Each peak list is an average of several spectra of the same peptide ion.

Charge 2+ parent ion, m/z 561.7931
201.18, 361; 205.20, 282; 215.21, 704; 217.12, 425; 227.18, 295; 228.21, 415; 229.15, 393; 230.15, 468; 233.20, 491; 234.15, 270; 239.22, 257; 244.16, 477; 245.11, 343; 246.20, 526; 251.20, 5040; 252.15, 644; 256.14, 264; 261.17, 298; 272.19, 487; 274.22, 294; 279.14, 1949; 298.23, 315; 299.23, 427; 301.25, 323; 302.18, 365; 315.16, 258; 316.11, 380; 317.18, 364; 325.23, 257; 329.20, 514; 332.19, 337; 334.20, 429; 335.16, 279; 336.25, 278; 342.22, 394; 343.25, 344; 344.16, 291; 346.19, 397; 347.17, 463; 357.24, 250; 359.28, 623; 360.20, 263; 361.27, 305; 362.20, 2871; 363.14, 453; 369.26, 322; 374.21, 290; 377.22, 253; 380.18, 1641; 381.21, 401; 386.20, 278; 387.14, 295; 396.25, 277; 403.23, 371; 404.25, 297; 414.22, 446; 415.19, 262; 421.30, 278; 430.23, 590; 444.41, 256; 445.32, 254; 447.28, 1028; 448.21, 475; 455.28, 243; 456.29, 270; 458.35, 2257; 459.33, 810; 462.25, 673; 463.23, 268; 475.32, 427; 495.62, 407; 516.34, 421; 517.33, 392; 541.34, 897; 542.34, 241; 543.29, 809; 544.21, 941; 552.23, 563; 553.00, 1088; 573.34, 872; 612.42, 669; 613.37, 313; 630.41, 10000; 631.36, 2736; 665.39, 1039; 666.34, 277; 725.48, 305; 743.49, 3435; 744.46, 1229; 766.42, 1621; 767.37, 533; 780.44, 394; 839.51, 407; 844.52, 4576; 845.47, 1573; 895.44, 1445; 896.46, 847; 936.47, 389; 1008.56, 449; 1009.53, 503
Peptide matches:
1) N[Deamidated]YTIGDVIAR - 0.99
Modified residues: deamidation on N1; Formula: C49H79N13O17; Theoretical neutral mass: 1121.5717 Da; Bond coverage: 7 of 9; Species: Escherichia coli
Interpreted peaks: y_6 = 630.41, a_2 = 251.20, y_8 = 844.52, y_7 = 743.49, b_3-H2O = 362.20, y_6+i = 631.36, y_4 = 458.35, b_2 = 279.14, b_3 = 380.18, y_8+i = 845.47, y_7+i = 744.46, prec-H2O^2 = 553.00, b_6 = 665.39, y_5 = 573.34, y_4+i = 459.33, y_6-H2O = 612.42, y_3 = 359.28, y_2 = 246.20, b_4-H2O = 475.32, y_2-H2O = 228.21, b_3+i = 381.21, y_3-NH3 = 342.22, y_7-H2O = 725.48, b_2-H2O = 261.17, b_6+i = 666.34

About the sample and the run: The sample under study is from Escherichia coli. The experiment used HCD for fragmentation. Fragments were measured at unit resolution, so match them within 0.5 m/z.